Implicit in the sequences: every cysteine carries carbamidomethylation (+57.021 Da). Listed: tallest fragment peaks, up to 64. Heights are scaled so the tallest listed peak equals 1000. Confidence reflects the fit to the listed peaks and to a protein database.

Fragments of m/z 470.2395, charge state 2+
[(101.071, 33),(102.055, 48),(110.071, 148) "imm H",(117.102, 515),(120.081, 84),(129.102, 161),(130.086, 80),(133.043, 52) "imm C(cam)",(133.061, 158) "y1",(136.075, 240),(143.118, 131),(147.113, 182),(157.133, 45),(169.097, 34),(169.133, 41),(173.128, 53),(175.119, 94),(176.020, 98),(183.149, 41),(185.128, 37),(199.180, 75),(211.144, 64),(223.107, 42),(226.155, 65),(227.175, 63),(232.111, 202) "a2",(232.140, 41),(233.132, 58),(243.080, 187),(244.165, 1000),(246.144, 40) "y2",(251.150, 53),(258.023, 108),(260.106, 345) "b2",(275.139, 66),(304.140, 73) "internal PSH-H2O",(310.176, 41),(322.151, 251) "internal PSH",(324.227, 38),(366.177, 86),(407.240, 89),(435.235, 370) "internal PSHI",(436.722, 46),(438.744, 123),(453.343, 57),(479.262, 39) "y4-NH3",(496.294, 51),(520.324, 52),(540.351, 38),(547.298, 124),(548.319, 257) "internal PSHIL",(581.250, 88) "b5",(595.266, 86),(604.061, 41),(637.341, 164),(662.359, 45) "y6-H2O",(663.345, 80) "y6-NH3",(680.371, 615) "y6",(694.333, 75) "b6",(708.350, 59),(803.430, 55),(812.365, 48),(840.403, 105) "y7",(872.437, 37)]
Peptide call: VCPSHILN (99%)
Elemental formula: C40H66N12O12S; Error: +0.1 ppm; Intensity explained: 37%; Precursor neutral mass: 938.464 Da; Specificity: one end was not made by the enzyme

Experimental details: The sample is from Nicotiana benthamiana. Sample details: material: leaf nuclear fractions and isolated Cajal bodies; extract: fluorescence-activated sorted nuclei and particles, crosslink reversed; method: label-free, Orbitrap Exploris 480, top20 HCD; pooled peak list. Cleaved with trypsin. Where isotope peaks gave a fragment's charge, it was converted to its singly charged m/z.